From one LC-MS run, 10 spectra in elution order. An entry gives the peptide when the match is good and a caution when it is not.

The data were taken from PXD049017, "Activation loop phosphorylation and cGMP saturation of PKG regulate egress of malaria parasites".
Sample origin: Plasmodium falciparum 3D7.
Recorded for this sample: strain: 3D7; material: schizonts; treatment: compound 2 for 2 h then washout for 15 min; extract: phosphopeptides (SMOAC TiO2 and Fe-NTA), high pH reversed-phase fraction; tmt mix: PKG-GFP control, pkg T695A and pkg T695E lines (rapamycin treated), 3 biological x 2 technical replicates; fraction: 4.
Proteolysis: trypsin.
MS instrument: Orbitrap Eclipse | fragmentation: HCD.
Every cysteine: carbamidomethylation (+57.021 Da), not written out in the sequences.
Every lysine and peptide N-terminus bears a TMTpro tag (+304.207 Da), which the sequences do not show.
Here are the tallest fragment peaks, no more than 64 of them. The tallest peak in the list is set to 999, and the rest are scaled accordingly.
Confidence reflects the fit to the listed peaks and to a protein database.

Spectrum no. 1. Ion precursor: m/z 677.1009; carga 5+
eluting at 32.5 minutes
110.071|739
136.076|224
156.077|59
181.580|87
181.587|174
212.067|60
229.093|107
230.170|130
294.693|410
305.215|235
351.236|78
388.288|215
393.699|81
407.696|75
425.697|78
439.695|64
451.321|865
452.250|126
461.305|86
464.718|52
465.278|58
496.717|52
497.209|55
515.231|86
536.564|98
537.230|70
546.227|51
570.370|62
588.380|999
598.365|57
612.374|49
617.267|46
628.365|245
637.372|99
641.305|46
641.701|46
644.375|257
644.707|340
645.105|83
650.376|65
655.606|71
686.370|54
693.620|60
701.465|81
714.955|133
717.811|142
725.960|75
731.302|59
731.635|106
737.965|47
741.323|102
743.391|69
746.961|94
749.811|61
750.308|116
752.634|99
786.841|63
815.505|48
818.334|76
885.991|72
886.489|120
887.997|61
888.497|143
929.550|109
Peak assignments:
mz,ion
451.321,y_1
588.380,y_2
294.693,y_2^2+
701.465,y_3
351.236,y_3^2+
815.505,y_4
929.550,y_5
465.278,y_5^2+
686.370,y_9^2+
743.391,y_10^2+
452.250,b_1
741.323,b_3
439.695,b_4^2+
496.717,b_5^2+
570.370,y_2-H2O
749.811,b_10-H3PO4^2+
818.334,b_11-H3PO4^2+
229.093,internal-NN
110.071,Imm-H
136.076,Imm-Y
305.215,tag ion
Matches:
1. M(ox)CEHNGHQS(ph)DHYNDNNVNNIHK [secure]
Elemental formula: C123[13C]14H208N41[15N]4O49PS2
Precursor mass error: -0.5 ppm
Intensity explained: 52%
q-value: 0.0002
Species: Plasmodium falciparum

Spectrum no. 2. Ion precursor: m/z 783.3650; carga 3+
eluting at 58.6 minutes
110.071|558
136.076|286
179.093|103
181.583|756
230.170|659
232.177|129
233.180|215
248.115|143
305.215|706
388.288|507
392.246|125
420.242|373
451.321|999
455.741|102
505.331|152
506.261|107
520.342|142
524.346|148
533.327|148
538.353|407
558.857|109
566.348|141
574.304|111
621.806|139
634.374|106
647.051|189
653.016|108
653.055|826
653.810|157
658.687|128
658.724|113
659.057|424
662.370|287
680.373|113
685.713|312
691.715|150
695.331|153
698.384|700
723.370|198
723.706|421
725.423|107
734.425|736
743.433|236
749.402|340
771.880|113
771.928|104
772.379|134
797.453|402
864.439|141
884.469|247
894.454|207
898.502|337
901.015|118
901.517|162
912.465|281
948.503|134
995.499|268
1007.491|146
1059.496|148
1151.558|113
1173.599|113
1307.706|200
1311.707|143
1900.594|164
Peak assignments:
mz,ion
451.321,y_1
538.353,y_2
698.384,y_3
797.453,y_4
898.502,y_5
420.242,b_1
533.327,b_2
662.370,b_3
749.402,b_4
912.465,b_5
1059.496,b_6
520.342,y_2-H2O
680.373,y_3-H2O
894.454,b_5-H2O
995.499,b_6-CH4SO
392.246,a_1
505.331,a_2
634.374,a_3
884.469,a_5
110.071,Imm-H
136.076,Imm-Y
305.215,tag ion
Matches:
1. DLESYM(ox)SS(ph)HTVCSK [uncertain]
2. DLESYM(ox)S(ph)SHTVCSK [outside chance]
The fragments leave the site open.
Species: Plasmodium falciparum

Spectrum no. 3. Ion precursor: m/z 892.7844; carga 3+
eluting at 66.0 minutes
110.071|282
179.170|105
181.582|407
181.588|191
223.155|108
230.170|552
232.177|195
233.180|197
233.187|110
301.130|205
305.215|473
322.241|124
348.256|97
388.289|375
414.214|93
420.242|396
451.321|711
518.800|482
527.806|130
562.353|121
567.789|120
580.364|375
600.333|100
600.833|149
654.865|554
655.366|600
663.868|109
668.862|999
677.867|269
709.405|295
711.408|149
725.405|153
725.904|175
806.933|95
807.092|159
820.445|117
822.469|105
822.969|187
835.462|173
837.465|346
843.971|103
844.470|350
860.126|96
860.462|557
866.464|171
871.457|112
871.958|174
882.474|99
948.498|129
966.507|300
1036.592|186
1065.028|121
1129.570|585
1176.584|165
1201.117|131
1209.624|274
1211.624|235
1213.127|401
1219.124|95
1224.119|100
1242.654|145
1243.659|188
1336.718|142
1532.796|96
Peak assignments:
mz,ion
451.321,y_1
580.364,y_2
709.405,y_3
837.465,y_4
966.507,y_5
1129.570,y_6
1242.654,y_7
420.242,b_1
567.789,b_4^2+
562.353,y_2-H2O
820.445,y_4-NH3
948.498,y_5-H2O
1036.592,b_4-H3PO4
518.800,b_4-H3PO4^2+
600.333,b_5-H3PO4^2+
1336.718,b_6-H3PO4
668.862,b_6-H3PO4^2+
725.405,b_7-H3PO4^2+
806.933,b_8-H3PO4^2+
871.457,b_9-H3PO4^2+
860.126,p-H3PO4^3+
301.130,internal-YH
414.214,internal-YHI
110.071,Imm-H
305.215,tag ion
725.904,b_7-H3PO4^2+ 13C
871.958,b_9-H3PO4^2+ 13C
1243.659,y_7 13C
Matches:
1. DKS(ph)DYHIYEQEEK [secure]
Elemental formula: C97[13C]21H182N21[15N]6O40P
Precursor mass error: +0.5 ppm
Intensity explained: 49%
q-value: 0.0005
Species: Plasmodium falciparum

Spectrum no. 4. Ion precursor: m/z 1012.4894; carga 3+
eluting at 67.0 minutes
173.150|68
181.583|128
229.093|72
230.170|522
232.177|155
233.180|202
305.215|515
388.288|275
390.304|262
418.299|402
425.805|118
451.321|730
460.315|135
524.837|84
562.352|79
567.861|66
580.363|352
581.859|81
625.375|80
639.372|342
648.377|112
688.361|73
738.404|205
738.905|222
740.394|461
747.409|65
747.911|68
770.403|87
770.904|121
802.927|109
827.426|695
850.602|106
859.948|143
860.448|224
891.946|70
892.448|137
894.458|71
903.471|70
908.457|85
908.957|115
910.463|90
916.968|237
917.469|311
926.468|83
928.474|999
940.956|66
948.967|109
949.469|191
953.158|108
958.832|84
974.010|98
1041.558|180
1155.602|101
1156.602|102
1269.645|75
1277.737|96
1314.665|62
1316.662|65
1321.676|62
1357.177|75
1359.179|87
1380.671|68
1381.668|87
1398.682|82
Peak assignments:
mz,ion
451.321,y_1
580.363,y_2
740.394,y_3
827.426,y_4
928.474,y_5
1041.558,y_6
1155.602,y_7
1269.645,y_8
1398.682,y_9
418.299,b_1
850.602,b_2
425.805,b_2^2+
688.361,b_6^2+
562.352,y_2-H2O
910.463,y_5-H2O
1380.671,y_9-H2O
1381.668,y_9-NH3
460.315,b_3-H3PO4^2+
524.837,b_4-H3PO4^2+
581.859,b_5-H3PO4^2+
1277.737,b_6-H3PO4
639.372,b_6-H3PO4^2+
770.403,b_8-H3PO4^2+
891.946,b_10-H3PO4^2+
948.967,b_11-H3PO4^2+
390.304,a_1
229.093,internal-NN
305.215,tag ion
770.904,b_8-H3PO4^2+ 13C
892.448,b_10-H3PO4^2+ 13C
949.469,b_11-H3PO4^2+ 13C
1156.602,y_7 13C
Matches:
1. LKS(ph)ENDM(ox)DENNITSCEK [secure]
Elemental formula: C103[13C]21H207N26[15N]6O48PS2
Precursor mass error: +0.6 ppm
Intensity explained: 62%
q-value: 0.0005
Species: Plasmodium falciparum

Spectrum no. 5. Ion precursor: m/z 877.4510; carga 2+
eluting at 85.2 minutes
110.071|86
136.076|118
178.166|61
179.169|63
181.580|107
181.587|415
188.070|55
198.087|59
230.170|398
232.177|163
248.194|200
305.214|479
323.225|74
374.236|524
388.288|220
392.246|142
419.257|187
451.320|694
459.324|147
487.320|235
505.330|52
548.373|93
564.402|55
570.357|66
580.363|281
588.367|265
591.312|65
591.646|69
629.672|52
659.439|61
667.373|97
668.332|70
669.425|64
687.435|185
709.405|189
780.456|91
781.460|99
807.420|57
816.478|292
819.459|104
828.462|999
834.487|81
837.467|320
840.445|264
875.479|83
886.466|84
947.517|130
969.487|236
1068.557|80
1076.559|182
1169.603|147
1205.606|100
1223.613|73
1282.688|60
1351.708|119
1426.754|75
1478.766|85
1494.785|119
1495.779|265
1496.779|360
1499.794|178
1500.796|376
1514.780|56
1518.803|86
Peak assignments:
mz,ion
451.320,y_1
580.363,y_2
709.405,y_3
840.445,y_4
969.487,y_5
1068.557,y_6
1169.603,y_7
1282.688,y_8
487.320,b_2-H3PO4
588.367,b_3-H3PO4
668.332,b_3-H2O
687.435,b_4-H3PO4
816.478,b_5-H3PO4
947.517,b_6-H3PO4
1076.559,b_7-H3PO4
1205.606,b_8-H3PO4
828.462,p-H3PO4^2+
305.214,tag ion
Matches:
1. S(ph)ITVEMEEK [probable]
Elemental formula: C60[13C]14H127N12[15N]4O27PS
Precursor mass error: +0.5 ppm
Intensity explained: 43%
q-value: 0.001
Species: Plasmodium falciparum

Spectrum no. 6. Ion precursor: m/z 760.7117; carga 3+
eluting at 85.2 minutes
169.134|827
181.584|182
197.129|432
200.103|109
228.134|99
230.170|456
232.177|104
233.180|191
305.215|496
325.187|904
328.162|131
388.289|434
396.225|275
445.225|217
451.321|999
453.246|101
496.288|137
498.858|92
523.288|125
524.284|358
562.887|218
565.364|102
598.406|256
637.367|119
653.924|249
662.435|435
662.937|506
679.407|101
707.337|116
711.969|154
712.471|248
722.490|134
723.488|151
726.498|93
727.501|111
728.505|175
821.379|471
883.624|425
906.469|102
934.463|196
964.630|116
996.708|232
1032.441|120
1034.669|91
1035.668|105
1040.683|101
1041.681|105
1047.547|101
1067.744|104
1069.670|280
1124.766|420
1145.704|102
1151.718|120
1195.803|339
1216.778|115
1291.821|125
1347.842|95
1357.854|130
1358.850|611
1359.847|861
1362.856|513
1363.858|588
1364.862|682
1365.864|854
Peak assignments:
mz,ion
451.321,y_1
565.364,y_2
679.407,y_3
523.288,b_2
1032.441,b_6
707.337,b_4-H3PO4
821.379,b_5-H3PO4
934.463,b_6-H3PO4
1047.547,b_7-H3PO4
305.215,tag ion
Matches:
1. SMDS(ph)NIIINNDNNK [probable]
Elemental formula: C79[13C]14H157N22[15N]4O35PS
Precursor mass error: +0.8 ppm
Intensity explained: 16%
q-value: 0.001
Species: Plasmodium falciparum

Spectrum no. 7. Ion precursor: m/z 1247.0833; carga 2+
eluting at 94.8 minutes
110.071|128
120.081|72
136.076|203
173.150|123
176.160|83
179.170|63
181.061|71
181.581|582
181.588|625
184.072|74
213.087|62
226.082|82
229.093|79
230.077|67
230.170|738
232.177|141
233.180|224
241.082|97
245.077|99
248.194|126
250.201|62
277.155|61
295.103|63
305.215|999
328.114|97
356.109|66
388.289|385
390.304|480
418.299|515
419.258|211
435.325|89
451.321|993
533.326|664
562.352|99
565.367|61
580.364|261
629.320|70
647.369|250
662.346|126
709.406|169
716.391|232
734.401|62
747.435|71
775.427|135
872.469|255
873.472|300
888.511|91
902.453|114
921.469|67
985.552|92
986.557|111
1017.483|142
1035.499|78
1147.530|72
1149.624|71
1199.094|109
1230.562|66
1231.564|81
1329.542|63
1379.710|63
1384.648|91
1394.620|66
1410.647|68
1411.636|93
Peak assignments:
mz,ion
451.321,y_1
580.364,y_2
709.406,y_3
872.469,y_4
985.552,y_5
418.299,b_1
533.326,b_2
647.369,b_3
562.352,y_2-H2O
716.391,b_4-H3PO4
902.453,b_6-H3PO4
1017.483,b_7-H3PO4
1410.647,b_10-H3PO4
390.304,a_1
136.076,Imm-Y
305.215,tag ion
986.557,y_5 13C
Matches:
1. IDNS(ph)GEDETYIYEEK [uncertain]
2. IDNSGEDET(ph)YIYEEK [uncertain]
The fragments leave the site open.
Species: Plasmodium falciparum

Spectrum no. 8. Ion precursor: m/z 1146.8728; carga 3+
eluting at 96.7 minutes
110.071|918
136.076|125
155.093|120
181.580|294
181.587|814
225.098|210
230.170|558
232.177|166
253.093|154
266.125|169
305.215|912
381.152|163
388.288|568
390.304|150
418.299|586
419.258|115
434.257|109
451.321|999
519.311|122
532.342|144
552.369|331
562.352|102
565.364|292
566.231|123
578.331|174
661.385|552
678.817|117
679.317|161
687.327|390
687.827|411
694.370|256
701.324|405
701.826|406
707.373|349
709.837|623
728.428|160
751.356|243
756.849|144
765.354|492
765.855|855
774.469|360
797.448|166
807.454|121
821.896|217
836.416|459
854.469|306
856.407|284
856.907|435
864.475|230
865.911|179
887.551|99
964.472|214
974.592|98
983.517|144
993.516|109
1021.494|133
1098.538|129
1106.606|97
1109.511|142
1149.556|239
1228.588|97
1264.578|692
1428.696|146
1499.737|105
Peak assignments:
mz,ion
451.321,y_1
565.364,y_2
728.428,y_3
418.299,b_1
578.331,b_2
707.373,b_3
836.416,b_4
964.472,b_5
1021.494,b_6
1149.556,b_7
1264.578,b_8
701.324,b_9^2+
765.354,b_10^2+
821.896,b_11^2+
797.448,y_4-H3PO4
854.469,y_5-H3PO4
983.517,y_6-H3PO4
1098.538,y_7-H3PO4
856.407,b_12-H2O^2+
390.304,a_1
225.098,internal-DH-CO
253.093,internal-DH
266.125,internal-HQ
381.152,internal-QDH
110.071,Imm-H
136.076,Imm-Y
305.215,tag ion
701.826,b_9^2+ 13C
765.855,b_10^2+ 13C
856.907,b_12-H2O^2+ 13C
Matches:
1. LCEEQGQDHQISIASLEDEGS(ph)YNK [secure]
Elemental formula: C129[13C]14H227N34[15N]4O55PS
Precursor mass error: +0.6 ppm
Intensity explained: 57%
Species: Plasmodium falciparum

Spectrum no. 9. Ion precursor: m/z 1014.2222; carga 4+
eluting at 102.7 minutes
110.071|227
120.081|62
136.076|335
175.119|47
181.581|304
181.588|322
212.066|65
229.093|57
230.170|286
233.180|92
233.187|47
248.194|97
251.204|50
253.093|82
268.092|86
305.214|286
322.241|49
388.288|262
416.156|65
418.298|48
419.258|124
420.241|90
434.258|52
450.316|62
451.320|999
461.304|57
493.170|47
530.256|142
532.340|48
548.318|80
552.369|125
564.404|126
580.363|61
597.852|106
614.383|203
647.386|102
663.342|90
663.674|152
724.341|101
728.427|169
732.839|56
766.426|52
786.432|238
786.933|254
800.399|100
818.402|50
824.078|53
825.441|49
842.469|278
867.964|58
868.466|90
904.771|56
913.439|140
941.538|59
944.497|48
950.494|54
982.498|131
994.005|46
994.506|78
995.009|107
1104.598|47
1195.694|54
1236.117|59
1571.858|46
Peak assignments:
mz,ion
451.320,y_1
614.383,y_2
728.427,y_3
842.469,y_4
941.538,y_5
1104.598,y_6
420.241,b_1
548.318,b_4^2+
597.852,b_5^2+
647.386,b_6^2+
1571.858,b_8
786.432,b_8^2+
867.964,b_9^2+
994.005,b_11^2+
825.441,y_4-NH3
416.156,internal-DYH
110.071,Imm-H
136.076,Imm-Y
305.214,tag ion
786.933,b_8^2+ 13C
868.466,b_9^2+ 13C
994.506,b_11^2+ 13C
995.009,b_11^2+ 13C2
Matches:
1. DKNEVVYDYHDIS(ph)NDATS(ph)DYVNNYK [uncertain]
2. DKNEVVYDYHDISNDAT(ph)S(ph)DYVNNYK [outside chance]
3. DKNEVVYDYHDIS(ph)NDAT(ph)SDYVNNYK [outside chance]
The fragments leave the site open.
Species: Plasmodium falciparum

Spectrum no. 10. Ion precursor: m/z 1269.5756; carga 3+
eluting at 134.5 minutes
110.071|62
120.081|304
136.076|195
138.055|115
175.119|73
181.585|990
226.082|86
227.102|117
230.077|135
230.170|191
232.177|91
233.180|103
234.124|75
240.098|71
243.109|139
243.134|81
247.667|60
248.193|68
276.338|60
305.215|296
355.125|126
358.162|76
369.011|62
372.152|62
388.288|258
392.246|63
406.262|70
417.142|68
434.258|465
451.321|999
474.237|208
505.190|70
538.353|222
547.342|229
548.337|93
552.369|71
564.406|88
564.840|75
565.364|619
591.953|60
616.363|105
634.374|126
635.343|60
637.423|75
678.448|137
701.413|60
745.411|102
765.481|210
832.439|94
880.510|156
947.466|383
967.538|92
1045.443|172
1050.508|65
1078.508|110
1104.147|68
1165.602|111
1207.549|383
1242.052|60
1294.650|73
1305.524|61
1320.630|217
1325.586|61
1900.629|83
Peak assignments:
mz,ion
451.321,y_1
565.364,y_2
678.448,y_3
765.481,y_4
880.510,y_5
967.538,y_6
434.258,b_1
547.342,b_2
634.374,b_3
1045.443,b_6
1305.524,b_8
548.337,y_2-NH3
1165.602,y_8-CH4SO
1294.650,y_9-CH4SO
616.363,b_3-H2O
745.411,b_4-H2O
832.439,b_5-H3PO4
947.466,b_6-H3PO4
1078.508,b_7-H3PO4
1207.549,b_8-H3PO4
1320.630,b_9-H3PO4
406.262,a_1
230.077,internal-ND
243.109,internal-NQ
243.134,internal-EL
358.162,internal-LED
372.152,internal-NQE
120.081,Imm-F
305.215,tag ion
Matches:
1. ELSES(ph)DMELLNQENDGFLEDM(ox)SDSINK [probable]
Elemental formula: C143[13C]14H251N34[15N]4O64PS2
Precursor mass error: -0.9 ppm
Intensity explained: 59%
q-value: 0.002
Species: Plasmodium falciparum